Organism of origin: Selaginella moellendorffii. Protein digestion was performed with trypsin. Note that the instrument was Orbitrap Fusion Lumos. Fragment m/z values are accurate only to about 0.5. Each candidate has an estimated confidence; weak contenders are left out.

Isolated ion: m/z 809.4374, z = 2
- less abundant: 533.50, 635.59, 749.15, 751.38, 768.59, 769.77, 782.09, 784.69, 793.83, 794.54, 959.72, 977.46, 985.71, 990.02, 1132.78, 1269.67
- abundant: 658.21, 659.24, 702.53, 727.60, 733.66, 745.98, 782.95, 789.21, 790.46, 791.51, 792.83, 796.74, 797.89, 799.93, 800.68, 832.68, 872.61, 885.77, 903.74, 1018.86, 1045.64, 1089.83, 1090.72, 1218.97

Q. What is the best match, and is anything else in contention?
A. TLGQEADAVSLALTTK
Probability: 99%

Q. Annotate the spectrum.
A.
533.50	y(5)
733.66	y(7) +SL
832.68	y(8) +V
903.74	y(9) +A
1018.86	y(10) +D
1089.83	y(11) +A
1218.97	y(12) +E
702.53	y(14)++ +GQ
768.59	b(8)-H2O
800.68	precursor-H2O++
1090.72	y(11) 13C